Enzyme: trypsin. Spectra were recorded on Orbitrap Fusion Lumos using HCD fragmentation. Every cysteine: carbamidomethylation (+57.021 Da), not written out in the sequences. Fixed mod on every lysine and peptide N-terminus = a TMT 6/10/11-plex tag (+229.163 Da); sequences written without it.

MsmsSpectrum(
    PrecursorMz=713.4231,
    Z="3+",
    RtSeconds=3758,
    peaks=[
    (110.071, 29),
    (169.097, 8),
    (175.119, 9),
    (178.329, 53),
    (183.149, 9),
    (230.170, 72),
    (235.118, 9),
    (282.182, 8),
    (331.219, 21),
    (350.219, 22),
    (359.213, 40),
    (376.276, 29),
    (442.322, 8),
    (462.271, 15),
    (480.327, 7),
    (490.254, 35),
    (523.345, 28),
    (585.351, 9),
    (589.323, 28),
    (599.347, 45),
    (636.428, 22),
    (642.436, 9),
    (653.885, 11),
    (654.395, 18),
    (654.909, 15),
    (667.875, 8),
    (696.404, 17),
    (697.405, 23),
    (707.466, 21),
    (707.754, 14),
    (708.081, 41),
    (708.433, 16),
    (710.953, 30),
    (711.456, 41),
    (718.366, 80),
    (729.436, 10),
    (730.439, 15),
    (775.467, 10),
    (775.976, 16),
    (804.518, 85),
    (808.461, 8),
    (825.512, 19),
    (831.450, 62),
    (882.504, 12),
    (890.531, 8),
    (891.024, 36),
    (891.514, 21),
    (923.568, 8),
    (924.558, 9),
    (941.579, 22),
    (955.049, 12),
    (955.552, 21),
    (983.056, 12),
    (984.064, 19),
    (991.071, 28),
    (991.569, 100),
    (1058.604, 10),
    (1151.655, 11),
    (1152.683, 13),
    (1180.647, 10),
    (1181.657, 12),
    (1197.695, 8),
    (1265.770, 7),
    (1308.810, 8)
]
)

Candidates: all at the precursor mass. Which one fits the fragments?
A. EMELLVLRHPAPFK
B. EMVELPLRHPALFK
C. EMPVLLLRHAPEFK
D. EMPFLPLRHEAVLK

B, i.e. EMVELPLRHPALFK. b and y ions matched to peaks: 6 for A, 18 for B, 6 for C and 4 for D.

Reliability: high, 99%
Peaks accounted for:
804.52 y5
718.37 b4
230.17 cleaved tag
831.45 b5
599.35 b8++
711.46 y10++ iso1
359.21 b1
490.25 b2
710.95 y10++
110.07 H immonium
376.28 y1
523.35 y2
589.32 b3
941.58 y6
636.43 y3
707.47 y4
331.22 a1
775.98 y11++ iso1
707.75 precursor-NH3+++
775.47 y11++
235.12 int(HP)
924.56 y6-NH3
808.46 b12++
667.88 b9++
169.10 int(PA)
1197.70 b8
282.18 int(PAL)
890.53 y13++
480.33 int(LPLR)